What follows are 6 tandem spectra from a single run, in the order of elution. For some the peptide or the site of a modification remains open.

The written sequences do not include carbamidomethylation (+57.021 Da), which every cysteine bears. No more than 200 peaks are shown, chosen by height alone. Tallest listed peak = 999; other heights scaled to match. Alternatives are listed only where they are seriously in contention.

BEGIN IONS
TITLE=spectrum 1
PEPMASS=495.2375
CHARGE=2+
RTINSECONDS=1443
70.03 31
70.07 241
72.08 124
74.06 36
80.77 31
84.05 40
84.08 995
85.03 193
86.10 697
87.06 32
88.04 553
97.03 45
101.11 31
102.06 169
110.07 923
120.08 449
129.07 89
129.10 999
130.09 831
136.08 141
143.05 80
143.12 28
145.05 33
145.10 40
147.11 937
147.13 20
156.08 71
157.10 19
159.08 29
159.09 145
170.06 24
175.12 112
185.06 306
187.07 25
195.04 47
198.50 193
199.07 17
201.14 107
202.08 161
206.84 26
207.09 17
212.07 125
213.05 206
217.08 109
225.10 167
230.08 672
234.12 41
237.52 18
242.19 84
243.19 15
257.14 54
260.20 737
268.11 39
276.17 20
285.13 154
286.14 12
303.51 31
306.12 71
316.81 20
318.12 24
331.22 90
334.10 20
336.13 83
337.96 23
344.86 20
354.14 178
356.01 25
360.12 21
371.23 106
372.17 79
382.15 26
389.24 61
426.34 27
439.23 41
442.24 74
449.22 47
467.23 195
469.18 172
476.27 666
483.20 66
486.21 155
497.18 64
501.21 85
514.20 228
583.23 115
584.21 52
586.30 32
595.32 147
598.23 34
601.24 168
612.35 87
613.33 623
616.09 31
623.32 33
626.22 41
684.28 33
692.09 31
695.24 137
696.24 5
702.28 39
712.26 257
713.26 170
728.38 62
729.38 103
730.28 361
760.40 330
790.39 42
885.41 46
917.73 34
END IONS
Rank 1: DNFHSELK (99%)
Elemental formula: C43H64N12O15
Measured neutral mass: 988.460 Da
Ion assignments:
84.05: immonium E-H2O
84.08: immonium K-NH3
86.10: immonium L/I
87.06: immonium N
88.04: a1
101.11: immonium K
102.06: immonium E
110.07: immonium H
120.08: immonium F
129.10: y1-H2O
130.09: y1-NH3
147.11: y1
199.07: int SE-H2O
202.08: a2
207.09: int HS-H2O
212.07: b2-H2O
213.05: b2-NH3
217.08: int SE
225.10: int HS
230.08: b2
242.19: y2-H2O
243.19: y2-H2O M+1
257.14: int FH-CO
260.20: y2
285.13: int FH
286.14: int FH M+1
336.13: int HSE-H2O
354.14: int HSE
360.12: b3-NH3
371.23: y3-H2O
372.17: int FHS
389.24: y3
467.23: int HSEL
476.27: y4
486.21: a4
497.18: b4-NH3
501.21: int FHSE
514.20: b4
583.23: b5-H2O
584.21: b5-NH3
595.32: y5-H2O
601.24: b5
613.33: y5
702.28: a6
712.26: b6-H2O
713.26: b6-NH3
730.28: b6
760.40: y6

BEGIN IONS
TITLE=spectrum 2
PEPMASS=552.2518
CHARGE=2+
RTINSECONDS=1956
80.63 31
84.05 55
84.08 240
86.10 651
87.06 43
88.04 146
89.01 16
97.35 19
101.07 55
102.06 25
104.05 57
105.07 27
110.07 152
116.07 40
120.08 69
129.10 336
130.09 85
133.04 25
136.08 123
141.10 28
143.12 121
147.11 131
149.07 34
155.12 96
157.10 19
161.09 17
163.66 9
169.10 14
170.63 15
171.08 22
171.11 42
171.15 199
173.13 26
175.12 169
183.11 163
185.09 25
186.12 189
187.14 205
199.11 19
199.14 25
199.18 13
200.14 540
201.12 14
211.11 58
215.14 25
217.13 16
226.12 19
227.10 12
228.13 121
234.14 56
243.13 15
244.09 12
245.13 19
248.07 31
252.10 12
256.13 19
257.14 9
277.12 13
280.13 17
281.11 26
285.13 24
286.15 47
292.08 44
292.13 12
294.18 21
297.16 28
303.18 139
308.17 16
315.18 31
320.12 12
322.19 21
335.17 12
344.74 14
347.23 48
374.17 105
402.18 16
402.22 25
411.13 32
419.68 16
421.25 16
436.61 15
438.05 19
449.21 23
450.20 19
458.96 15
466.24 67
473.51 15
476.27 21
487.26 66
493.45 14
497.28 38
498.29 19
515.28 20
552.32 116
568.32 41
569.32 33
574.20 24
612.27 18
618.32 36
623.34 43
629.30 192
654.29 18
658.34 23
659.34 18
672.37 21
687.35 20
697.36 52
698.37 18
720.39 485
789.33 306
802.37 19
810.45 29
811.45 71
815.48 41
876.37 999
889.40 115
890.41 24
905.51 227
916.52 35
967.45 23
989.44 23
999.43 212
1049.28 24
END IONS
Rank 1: NLSCYYQR (99%)
Elemental formula: C47H70N14O15S
Measured neutral mass: 1102.489 Da
Ion assignments:
84.05: immonium Q-NH3
86.10: immonium L/I
87.06: a1
101.07: immonium Q
133.04: immonium C(cam)
136.08: immonium Y
173.13: int LS-CO
175.12: y1
183.11: int LS-H2O
200.14: a2
201.12: int LS
211.11: b2-NH3
228.13: b2
248.07: int SC
286.15: y2-NH3
292.13: int YQ
297.16: b3-H2O
303.18: y2
411.13: int SCY
449.21: y3-NH3
466.24: y3
574.20: int SCYY
612.27: y4-NH3
629.30: y4
789.33: y5
876.37: y6
989.44: y7
Further peaks fit a co-eluting peptide: VVGKPFELSK, 2+, precursor 552.33. Ions: y1 147.11, b2 199.14, y2 234.14, y3 347.23, y4 476.27, y5 623.34, y6 720.39, y8 905.51

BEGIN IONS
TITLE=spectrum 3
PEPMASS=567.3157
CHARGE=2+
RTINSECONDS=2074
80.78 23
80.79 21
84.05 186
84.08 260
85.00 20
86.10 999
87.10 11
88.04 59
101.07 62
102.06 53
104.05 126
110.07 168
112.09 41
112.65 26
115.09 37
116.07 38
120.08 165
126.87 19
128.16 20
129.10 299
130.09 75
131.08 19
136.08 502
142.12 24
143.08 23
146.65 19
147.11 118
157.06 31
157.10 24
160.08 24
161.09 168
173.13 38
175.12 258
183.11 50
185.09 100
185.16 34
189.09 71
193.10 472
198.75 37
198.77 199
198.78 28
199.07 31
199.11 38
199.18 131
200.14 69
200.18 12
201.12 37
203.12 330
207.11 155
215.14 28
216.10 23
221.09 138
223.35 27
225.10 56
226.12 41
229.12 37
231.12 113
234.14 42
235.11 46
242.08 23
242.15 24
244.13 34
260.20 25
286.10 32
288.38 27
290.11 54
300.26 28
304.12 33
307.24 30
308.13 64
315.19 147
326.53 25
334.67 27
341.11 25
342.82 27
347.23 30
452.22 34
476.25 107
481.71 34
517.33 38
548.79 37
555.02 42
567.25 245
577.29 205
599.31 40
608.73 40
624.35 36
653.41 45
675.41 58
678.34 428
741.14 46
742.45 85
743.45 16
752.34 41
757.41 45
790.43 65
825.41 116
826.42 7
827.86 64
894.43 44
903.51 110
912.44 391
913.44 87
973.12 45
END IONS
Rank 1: MVLDTADKLK (98%)
Elemental formula: C49H88N12O16S
Measured neutral mass: 1132.617 Da
Ion assignments:
84.08: immonium K-NH3
86.10: immonium L/I
87.10: immonium L/I M+1
88.04: immonium D
104.05: immonium M
129.10: y1-H2O
130.09: y1-NH3
147.11: y1
203.12: a2
231.12: b2
260.20: y2
675.41: y6
790.43: y7
903.51: y8

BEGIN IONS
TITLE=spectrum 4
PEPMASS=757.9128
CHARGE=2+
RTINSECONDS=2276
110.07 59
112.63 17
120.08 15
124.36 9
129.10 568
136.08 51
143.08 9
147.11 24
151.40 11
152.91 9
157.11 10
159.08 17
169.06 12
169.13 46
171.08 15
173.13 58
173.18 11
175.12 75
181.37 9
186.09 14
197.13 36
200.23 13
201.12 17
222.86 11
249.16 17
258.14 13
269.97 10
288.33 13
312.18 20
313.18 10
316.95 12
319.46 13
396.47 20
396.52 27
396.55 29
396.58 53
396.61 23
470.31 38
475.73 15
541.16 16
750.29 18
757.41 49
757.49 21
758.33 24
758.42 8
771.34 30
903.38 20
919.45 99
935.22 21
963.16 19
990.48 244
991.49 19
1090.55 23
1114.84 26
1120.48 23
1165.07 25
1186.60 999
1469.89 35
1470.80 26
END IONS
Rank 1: SLKPVASCAMPVVR (90%)
Elemental formula: C65H115N19O18S2
Measured neutral mass: 1513.811 Da
Ion assignments:
157.11: y1-H2O
159.08: int AS
169.13: int PV-CO
173.13: a2
175.12: y1
197.13: int PV
201.12: b2
258.14: int VAS
470.31: y4
919.45: y8
990.48: y9
991.49: y9 M+1
1186.60: y11

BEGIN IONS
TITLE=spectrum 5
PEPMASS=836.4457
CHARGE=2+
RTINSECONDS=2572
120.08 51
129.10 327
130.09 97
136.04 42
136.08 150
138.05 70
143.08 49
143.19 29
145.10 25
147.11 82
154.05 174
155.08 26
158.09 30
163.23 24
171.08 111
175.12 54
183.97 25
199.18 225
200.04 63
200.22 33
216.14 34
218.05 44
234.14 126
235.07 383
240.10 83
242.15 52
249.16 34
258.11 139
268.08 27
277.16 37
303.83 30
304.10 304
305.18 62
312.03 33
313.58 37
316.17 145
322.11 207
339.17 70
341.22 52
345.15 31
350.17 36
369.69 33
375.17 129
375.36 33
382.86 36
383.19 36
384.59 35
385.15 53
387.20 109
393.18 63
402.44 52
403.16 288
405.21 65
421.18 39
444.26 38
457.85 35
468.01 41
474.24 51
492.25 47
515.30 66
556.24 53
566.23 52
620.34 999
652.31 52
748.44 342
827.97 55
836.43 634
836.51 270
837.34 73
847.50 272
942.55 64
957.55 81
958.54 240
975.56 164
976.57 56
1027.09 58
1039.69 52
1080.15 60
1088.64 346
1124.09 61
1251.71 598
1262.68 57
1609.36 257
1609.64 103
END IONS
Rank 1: SM[Oxidation]SVYLQVKPAFASK (99%)
Elemental formula: C76H122N18O22S
Measured neutral mass: 1670.877 Da
Ion assignments:
120.08: immonium F
129.10: y1-H2O
130.09: y1-NH3
136.08: immonium Y
147.11: y1
171.08: b2-CH4SO
216.14: y2-H2O
234.14: y2
235.07: b2
242.15: int LQ
249.16: int YL-CO
258.11: b3-CH4SO
277.16: int YL
304.10: b3-H2O
305.18: y3
316.17: int PAF
322.11: b3
341.22: int LQV
350.17: int SVY
387.20: int PAFA
393.18: a4
403.16: b4-H2O
405.21: int YLQ
421.18: b4
444.26: int KPAF
474.24: int PAFAS
566.23: b5-H2O
620.34: y6
748.44: y7
847.50: y8
957.55: y9-H2O
958.54: y9-NH3
975.56: y9
976.57: y9 M+1
1088.64: y10
1251.71: y11

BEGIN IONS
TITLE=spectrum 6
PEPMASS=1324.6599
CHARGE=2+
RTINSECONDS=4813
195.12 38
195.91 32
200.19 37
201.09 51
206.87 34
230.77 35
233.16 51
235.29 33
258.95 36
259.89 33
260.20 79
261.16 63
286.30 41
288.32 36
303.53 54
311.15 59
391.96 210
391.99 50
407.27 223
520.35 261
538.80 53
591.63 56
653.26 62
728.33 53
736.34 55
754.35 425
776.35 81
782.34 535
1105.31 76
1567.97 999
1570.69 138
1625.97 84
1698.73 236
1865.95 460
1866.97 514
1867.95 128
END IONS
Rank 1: ATEAAGSGHPTSCASLAEIMSVLFLK (60%)
Measured neutral mass: 2647.305 Da
Ion assignments:
260.20: y2
407.27: y3
520.35: y4
754.35: a9
776.35: b17-H2O^2
782.34: b9
1698.73: b18
1866.97: y17

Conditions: Sample organism: Schistosoma mansoni. The sample: material: esophageal fragment; time: adult, 45 days after mouse infection. Proteins were digested with trypsin.